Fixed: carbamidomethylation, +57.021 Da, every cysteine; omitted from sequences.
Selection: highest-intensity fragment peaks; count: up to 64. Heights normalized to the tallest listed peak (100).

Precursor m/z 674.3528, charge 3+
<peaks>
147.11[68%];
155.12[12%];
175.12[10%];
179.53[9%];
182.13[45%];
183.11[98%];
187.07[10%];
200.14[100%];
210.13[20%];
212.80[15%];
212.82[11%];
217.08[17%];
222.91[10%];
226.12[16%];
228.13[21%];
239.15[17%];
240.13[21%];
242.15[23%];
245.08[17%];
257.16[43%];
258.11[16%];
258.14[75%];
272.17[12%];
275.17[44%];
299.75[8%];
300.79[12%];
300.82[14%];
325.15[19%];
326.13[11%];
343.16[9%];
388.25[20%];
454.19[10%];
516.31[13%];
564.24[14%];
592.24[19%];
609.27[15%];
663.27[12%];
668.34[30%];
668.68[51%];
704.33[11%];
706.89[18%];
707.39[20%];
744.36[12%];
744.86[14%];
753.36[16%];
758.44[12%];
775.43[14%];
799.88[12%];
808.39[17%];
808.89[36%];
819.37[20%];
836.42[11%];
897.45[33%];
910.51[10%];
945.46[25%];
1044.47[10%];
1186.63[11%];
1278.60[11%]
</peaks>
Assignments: 147.11: y1 +K, 275.17: y2 +Q, 388.25: y3 +L, 516.31: y4 +Q, 758.44: y6 +LE, 706.89: y12 2+, 775.43: y13 2+ +H, 897.45: y15 2+ +DE, 228.13: b2 +QV, 343.16: b3 +D, 609.27: b5 +EH, 836.42: b7 +AR, 753.36: b13 2+, 257.16: y2-H2O, 258.14: y2-NH3, 210.13: b2-H2O, 325.15: b3-H2O, 326.13: b3-NH3, 454.19: b4-H2O, 592.24: b5-NH3, 663.27: b6-NH3, 819.37: b7-NH3, 1044.47: b9-NH3, 744.36: b13-H2O 2+, 744.86: b13-NH3 2+, 808.39: b14-H2O 2+, 808.89: b14-NH3 2+, 200.14: a2, 668.34: p-H2O 3+, 668.68: p-NH3 3+, 217.08: int. DE-CO, 226.12: int. PQ, 242.15: int. QL, 245.08: int. DE, 707.39: y12 2+ iso1
Proposed peptide: QVDEHARPQTTLEQLQK
Assignment confidence: 99%
PTMs: none | Matched intensity: 68% | Bond coverage: 10 of 16 | Species: Rattus norvegicus | Cleavage: one end was not made by the enzyme

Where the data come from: Source species: Rattus norvegicus. Recorded for this sample: strain: Sprague-Dawley; material: liver; treatment: disulfiram; dose: 100 mg/kg body weight; medium: standard diet; time: 12 weeks. The proteins underwent trypsin digestion. Which instrument and fragmentation? Q Exactive and HCD.